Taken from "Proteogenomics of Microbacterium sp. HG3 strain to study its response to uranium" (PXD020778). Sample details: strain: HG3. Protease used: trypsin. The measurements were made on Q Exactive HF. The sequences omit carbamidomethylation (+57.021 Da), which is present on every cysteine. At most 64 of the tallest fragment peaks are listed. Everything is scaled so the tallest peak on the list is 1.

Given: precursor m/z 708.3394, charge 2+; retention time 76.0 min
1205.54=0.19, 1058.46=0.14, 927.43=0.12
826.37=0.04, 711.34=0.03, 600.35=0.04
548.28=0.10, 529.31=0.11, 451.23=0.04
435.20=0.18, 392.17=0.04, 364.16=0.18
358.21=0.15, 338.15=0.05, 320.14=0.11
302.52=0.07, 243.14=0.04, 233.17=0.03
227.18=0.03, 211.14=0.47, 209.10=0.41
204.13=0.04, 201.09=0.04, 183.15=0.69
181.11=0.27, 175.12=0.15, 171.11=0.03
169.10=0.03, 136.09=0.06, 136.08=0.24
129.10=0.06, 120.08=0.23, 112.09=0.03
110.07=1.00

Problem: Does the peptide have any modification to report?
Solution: No, none.

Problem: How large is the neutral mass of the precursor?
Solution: Computed: 1414.664 Da. Method: (m/z − 1.00728) × 2.

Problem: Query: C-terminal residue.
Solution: Lysine (K)

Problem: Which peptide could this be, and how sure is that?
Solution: PLFMTDYIACGK
Match probability: 99%
Close rivals: nothing close

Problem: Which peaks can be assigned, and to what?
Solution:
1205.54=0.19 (y10), 1058.46=0.14 (y9), 927.43=0.12 (y8)
826.37=0.04 (y7), 711.34=0.03 (?), 600.35=0.04 (?)
548.28=0.10 (?), 529.31=0.11 (?), 451.23=0.04 (?)
435.20=0.18 (y4), 392.17=0.04 (?), 364.16=0.18 (y3)
358.21=0.15 (b3), 338.15=0.05 (?), 320.14=0.11 (?)
302.52=0.07 (?), 243.14=0.04 (?), 233.17=0.03 (?)
227.18=0.03 (?), 211.14=0.47 (b2), 209.10=0.41 (?)
204.13=0.04 (y2), 201.09=0.04 (?), 183.15=0.69 (a2)
181.11=0.27 (?), 175.12=0.15 (?), 171.11=0.03 (?)
169.10=0.03 (?), 136.09=0.06 (?), 136.08=0.24 (imm(Y))
129.10=0.06 (y1-18), 120.08=0.23 (imm(F)), 112.09=0.03 (?)
110.07=1.00 (?)

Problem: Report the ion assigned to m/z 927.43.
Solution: Ion y8 is the peak at m/z 927.43: the last 8 residues (TDYIACGK), charge 1+.

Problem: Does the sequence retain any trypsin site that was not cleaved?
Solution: No.

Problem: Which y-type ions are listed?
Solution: y2, y3, y4, y7, y8, y9 and y10.

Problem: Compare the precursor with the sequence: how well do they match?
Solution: The m/z should be 708.3385 in theory, so the error is +1.2 ppm.